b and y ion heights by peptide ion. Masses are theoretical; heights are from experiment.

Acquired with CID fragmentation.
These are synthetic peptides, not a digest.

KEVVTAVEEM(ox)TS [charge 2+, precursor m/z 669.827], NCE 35
207.098 2 y2
258.145 4 b2
354.133 3 y3
357.213 7 b3
428.742 3 b8(2+)
456.282 22 b4
483.176 7 y4
557.329 15 b5
566.781 5 b10(2+)
612.218 48 y5
617.305 32 b11(2+)
628.366 22 b6
711.287 14 y6
727.435 100 b7
782.324 14 y7
856.477 22 b8
883.371 25 y8
982.440 9 y9
985.520 7 b9
1081.508 2 y10
1132.555 14 b10

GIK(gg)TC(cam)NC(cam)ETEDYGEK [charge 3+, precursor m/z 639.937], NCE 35
257.653 2 b4(2+)
276.155 2 y2
333.177 7 y3
370.659 2 y6(2+)
394.690 3 b6(2+)
413.251 42 b3
421.182 9 y7(2+)
474.705 11 b7(2+)
485.704 9 y8(2+)
496.240 15 y4
514.298 10 b4
539.226 15 b8(2+)
565.719 19 y9(2+)
589.750 10 b9(2+)
611.267 25 y5
622.740 32 y10(2+)
654.271 2 b10(2+)
674.329 5 b5
702.756 26 y11(2+)
711.785 8 b11(2+)
740.310 26 y6
753.280 93 y12(2+)
788.372 7 b6
793.317 20 b12(2+)
821.827 2 b13(2+)
841.357 52 y7
874.349 100 y13(2+)
886.349 2 b14(2+)
930.891 1 y14(2+)
948.403 3 b7
970.400 18 y8
1077.445 2 b8
1130.431 4 y9
1244.474 2 y10

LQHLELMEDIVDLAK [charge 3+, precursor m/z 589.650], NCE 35
218.150 4 y2
242.150 2 b2
246.650 1 b4(2+)
311.171 2 b5(2+)
329.710 7 y6(2+)
331.234 7 y3
367.713 6 b6(2+)
379.209 2 b3
387.224 7 y7(2+)
433.234 35 b7(2+)
446.261 38 y4
451.745 10 y8(2+)
492.293 4 b4
497.755 48 b8(2+)
517.265 25 y9(2+)
545.329 100 y5
555.268 78 b9(2+)
573.807 16 y10(2+)
611.810 51 b10(2+)
621.336 17 b5
638.329 6 y11(2+)
658.413 26 y6
661.345 15 b11(2+)
694.871 2 y12(2+)
718.858 9 b12(2+)
734.420 29 b6
763.400 9 y13(2+)
773.440 62 y7
775.400 14 b13(2+)
810.919 17 b14(2+)
827.429 4 y14(2+)
865.460 27 b7
902.483 47 y8
994.503 8 b8
1033.523 6 y9
1109.530 13 b9

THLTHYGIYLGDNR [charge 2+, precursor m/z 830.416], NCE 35
239.114 8 b2
289.162 40 y2
352.198 28 b3
404.189 2 y3
453.246 10 b4
454.235 2 y8(2+)
461.210 14 y4
462.240 3 b8(2+)
535.767 1 y9(2+)
543.772 2 b9(2+)
574.294 17 y5
590.305 16 b5
600.314 2 b10(2+)
604.296 11 y10(2+)
628.825 2 b11(2+)
654.820 7 y11(2+)
686.338 2 b12(2+)
711.362 52 y12(2+)
737.358 47 y6
743.360 3 b13(2+)
753.368 49 b6
779.892 16 y13(2+)
810.389 13 b7
850.442 15 y7
907.463 100 y8
923.473 32 b8
1070.526 81 y9
1086.537 13 b9
1199.621 18 b10
1207.585 65 y10
1256.642 4 b11
1308.633 74 y11
1371.669 67 b12
1421.717 31 y12
1485.712 3 b13

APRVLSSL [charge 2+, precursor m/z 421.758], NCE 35
132.102 21 y1
169.097 1 b2
219.134 51 y2
306.166 35 y3
312.695 4 b6(2+)
325.198 16 b3
356.211 28 b7(2+)
386.240 14 y7(2+)
518.318 6 y5
537.351 100 b5
624.383 77 b6
674.420 6 y6
711.415 90 b7
771.472 2 y7

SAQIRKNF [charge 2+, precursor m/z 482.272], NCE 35
159.076 8 b2
166.086 6 y1
280.129 8 y2
287.135 9 b3
342.711 7 b6(2+)
400.219 100 b4
403.238 48 y6(2+)
408.224 76 y3
438.756 23 y7(2+)
556.320 13 b5
564.325 20 y4
677.409 32 y5
684.415 39 b6
798.458 6 b7
805.468 17 y6

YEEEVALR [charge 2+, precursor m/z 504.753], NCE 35
175.119 3 y1
288.203 6 y2
293.113 42 b2
294.179 4 y5(2+)
358.701 1 y6(2+)
359.240 20 y3
422.156 9 b3
423.222 2 y7(2+)
458.309 15 y4
551.198 7 b4
587.351 19 y5
650.267 7 b5
716.394 100 y6
721.304 4 b6
834.388 4 b7
845.436 6 y7

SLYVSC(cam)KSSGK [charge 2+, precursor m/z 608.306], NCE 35
201.123 5 b2
204.134 2 y2
291.166 5 y3
364.187 24 b3
377.182 5 y7(2+)
378.198 8 y4
426.716 7 y8(2+)
463.255 6 b4
506.293 6 y5
508.247 100 y9(2+)
535.253 4 b10(2+)
550.287 4 b5
564.790 7 y10(2+)
666.324 13 y6
710.318 2 b6
753.356 74 y7
838.413 2 b7
852.424 43 y8
925.445 4 b8
1012.477 3 b9
1015.488 26 y9
1069.498 3 b10

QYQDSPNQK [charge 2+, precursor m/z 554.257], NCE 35
243.637 14 y4(2+)
275.171 14 y2
292.129 14 b2
408.696 21 y7(2+)
486.267 100 y4
535.215 14 b4
573.299 71 y5
622.247 7 b5
688.326 71 y6
816.385 29 y7

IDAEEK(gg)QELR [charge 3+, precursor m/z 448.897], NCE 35
175.119 4 y1
209.126 1 y3(2+)
229.118 23 b2
273.156 2 y4(2+)
288.203 11 y2
300.155 3 b3
394.225 9 y5(2+)
400.693 4 b6(2+)
417.246 17 y3
458.746 4 y6(2+)
464.722 4 b7(2+)
523.267 6 y7(2+)
529.243 3 b8(2+)
545.304 16 y4
558.241 3 b5
558.786 100 y8(2+)
585.786 1 b9(2+)
616.299 83 y9(2+)
787.442 2 y5
916.485 1 y6

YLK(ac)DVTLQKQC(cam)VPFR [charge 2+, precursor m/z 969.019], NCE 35
277.155 1 b2
322.187 2 y2
419.240 84 y3
447.260 28 b3
467.750 4 y7(2+)
502.277 2 b8(2+)
518.309 18 y4
562.287 25 b4
588.321 3 y9(2+)
630.353 2 b10(2+)
638.845 6 y10(2+)
661.356 15 b5
678.339 52 y5
688.379 29 y11(2+)
710.369 1 b11(2+)
745.893 14 y12(2+)
762.403 11 b6
806.398 100 y6
808.429 5 b13(2+)
830.946 98 y13(2+)
875.487 15 b7
887.488 18 y14(2+)
934.493 79 y7
1003.546 17 b8
1062.551 100 y8
1131.641 8 b9
1175.635 60 y9
1259.699 24 b10
1276.683 100 y10
1375.751 48 y11
1419.730 12 b11
1490.778 48 y12
1518.798 52 b12
1615.851 2 b13
1660.884 5 y13
1762.920 4 b14

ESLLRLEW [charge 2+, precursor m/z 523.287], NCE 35
205.097 100 y1
217.082 4 b2
330.166 4 b3
334.140 18 y2
415.250 12 y6(2+)
421.243 6 b7(2+)
443.250 4 b4
447.224 18 y3
599.351 8 b5
603.325 48 y4
712.435 10 b6
716.409 18 y5
829.493 12 y6
841.478 58 b7

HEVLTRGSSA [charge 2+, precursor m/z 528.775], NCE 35
177.087 1 y2
239.124 7 y5(2+)
267.109 53 b2
366.177 12 b3
368.709 4 b6(2+)
397.219 2 b7(2+)
440.735 8 b8(2+)
477.242 3 y5
479.261 9 b4
484.251 25 b9(2+)
578.289 13 y6
580.309 2 b5
691.373 44 y7
736.410 2 b6
790.442 100 y8
919.484 36 y9

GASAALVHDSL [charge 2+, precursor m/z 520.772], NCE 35
216.098 4 b3
219.134 9 y2
285.648 4 y5(2+)
287.135 8 b4
334.161 9 y3
342.190 3 y6(2+)
354.195 4 b8(2+)
358.172 20 b5
377.708 2 y7(2+)
411.709 19 b9(2+)
413.227 5 y8(2+)
455.225 98 b10(2+)
456.743 40 y9(2+)
471.256 100 b6
492.261 35 y10(2+)
570.325 98 b7
683.372 60 y6
707.383 22 b8
754.409 45 y7
822.410 14 b9
825.446 16 y8
909.442 68 b10
912.479 14 y9